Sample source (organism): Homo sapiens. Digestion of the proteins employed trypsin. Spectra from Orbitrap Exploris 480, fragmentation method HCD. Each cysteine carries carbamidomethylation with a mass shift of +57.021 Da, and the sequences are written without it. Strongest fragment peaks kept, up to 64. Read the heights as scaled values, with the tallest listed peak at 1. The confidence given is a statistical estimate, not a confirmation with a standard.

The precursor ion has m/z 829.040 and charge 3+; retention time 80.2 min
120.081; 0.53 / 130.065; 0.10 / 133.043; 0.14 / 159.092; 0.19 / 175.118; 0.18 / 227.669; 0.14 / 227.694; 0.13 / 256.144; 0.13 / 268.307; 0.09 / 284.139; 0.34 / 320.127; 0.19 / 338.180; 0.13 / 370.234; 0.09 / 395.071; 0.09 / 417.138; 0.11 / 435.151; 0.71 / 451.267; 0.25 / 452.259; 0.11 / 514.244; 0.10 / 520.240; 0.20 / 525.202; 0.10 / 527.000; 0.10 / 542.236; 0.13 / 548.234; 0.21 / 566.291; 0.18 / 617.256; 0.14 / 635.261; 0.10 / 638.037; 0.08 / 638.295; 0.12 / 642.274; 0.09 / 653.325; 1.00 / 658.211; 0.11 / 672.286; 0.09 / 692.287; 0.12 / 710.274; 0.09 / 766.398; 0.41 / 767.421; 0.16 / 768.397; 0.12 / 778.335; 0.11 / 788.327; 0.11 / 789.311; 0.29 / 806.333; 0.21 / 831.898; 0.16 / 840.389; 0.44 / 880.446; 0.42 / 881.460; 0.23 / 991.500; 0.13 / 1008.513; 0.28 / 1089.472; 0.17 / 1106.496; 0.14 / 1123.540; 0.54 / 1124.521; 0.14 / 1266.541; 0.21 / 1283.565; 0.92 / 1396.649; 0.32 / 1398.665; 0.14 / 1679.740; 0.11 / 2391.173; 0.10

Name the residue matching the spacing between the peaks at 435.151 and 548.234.
They sit 113.083 apart, and that matches leucine or isoleucine (L/I) (residue mass 113.084).

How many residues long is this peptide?
21 residues long.

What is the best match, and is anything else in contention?
DGFDISGNPWICDQNLSDLYR
How sure: 99%

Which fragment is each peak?
Imm-F	120.081
Imm-C(cam)	133.043
Imm-W	159.092
y1	175.118
int PW-CO	256.144
int PW	284.139
b3	320.127
y2	338.180
b4-H2O	417.138
b4	435.151
y3	451.267
a5	520.240
b5	548.234
y4	566.291
b6-H2O	617.256
b6	635.261
y5	653.325
b7	692.287
y6	766.398
a8	778.335
b8-H2O	788.327
b8-NH3	789.311
b8	806.333
y13-NH3^2	831.898
y13^2	840.389
y7	880.446
y8-NH3	991.500
y8	1008.513
b10	1089.472
y9-NH3	1106.496
y9	1123.540
y10-NH3	1266.541
y10	1283.565
y11	1396.649

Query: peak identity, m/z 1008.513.
The signal at m/z 1008.513 corresponds to y8, namely the last 8 residues (QNLSDLYR), charge 1+.

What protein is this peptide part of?
Leucine-rich alpha-2-glycoprotein (LRG1, P02750), residues 292 to 312.

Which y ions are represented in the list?
y1, y2, y3, y4, y5, y6, y7, y8, y9, y10, y11 and y13.

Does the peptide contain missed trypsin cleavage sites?
Missed cleavages: none.